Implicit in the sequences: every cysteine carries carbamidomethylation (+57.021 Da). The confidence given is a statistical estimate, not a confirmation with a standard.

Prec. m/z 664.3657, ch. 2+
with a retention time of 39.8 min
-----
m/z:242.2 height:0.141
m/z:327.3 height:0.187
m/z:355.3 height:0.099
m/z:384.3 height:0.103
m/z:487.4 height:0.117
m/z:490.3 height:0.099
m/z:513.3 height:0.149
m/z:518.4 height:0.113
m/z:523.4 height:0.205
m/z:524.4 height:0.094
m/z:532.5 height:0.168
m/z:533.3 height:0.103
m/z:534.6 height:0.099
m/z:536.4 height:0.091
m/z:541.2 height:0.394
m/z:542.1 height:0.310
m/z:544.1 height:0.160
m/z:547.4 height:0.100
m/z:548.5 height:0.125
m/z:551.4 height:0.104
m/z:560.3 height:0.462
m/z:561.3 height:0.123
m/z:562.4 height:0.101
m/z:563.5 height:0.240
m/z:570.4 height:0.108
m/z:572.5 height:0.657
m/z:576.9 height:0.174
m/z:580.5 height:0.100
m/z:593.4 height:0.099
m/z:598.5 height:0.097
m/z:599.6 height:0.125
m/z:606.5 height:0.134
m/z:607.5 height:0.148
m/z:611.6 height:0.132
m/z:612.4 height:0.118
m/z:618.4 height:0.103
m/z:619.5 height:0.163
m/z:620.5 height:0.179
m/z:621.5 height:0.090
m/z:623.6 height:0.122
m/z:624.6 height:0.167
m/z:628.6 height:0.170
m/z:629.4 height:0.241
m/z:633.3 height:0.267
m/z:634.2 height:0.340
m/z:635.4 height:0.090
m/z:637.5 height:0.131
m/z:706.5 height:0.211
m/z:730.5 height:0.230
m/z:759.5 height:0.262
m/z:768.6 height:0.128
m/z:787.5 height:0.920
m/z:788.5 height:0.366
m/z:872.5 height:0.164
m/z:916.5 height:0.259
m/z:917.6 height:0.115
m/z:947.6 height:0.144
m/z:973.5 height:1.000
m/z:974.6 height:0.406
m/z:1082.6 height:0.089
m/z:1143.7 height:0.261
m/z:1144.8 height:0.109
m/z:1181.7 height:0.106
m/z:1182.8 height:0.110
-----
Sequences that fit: {"ALGLGEGAVNEAVK": "confident, 99%"}
Mods: none; Calculated mass: 1326.7143 Da; Bond coverage: 9 of 13; Precursor neutral mass: 1326.717 Da; Residues whose order the peaks leave open: A1-L2, A8-V9, N10-A12
Peak assignments: 242.2 = b3, 327.3 = a4, 355.3 = b4, 384.3 = a5, 487.4 = y10(2+), 513.3 = a6, 523.4 = b6-H2O, 524.4 = b6-H2O 13C, 541.2 = b6, 544.1 = y11(2+), 560.3 = y5, 561.3 = y5 13C, 570.4 = a7, 572.5 = y12(2+), 730.5 = y7, 768.6 = b9, 787.5 = y8, 788.5 = y8 13C, 916.5 = y9, 917.6 = y9 13C, 973.5 = y10, 974.6 = y10 13C, 1082.6 = b12, 1143.7 = y12, 1144.8 = y12 13C, 1181.7 = b13

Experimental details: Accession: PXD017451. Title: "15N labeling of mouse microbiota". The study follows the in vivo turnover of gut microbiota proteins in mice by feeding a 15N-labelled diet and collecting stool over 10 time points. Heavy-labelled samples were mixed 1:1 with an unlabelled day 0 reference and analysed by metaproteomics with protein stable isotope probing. Conditions of this sample: organism: Mus musculus gut microbiota; material: stool; treatment: 15N-labelled diet; mixture: labelled sample plus unlabelled day 0 reference. Enzyme: trypsin. Setup: LTQ Orbitrap Elite, CID. Fragment m/z values are accurate only to about 0.5.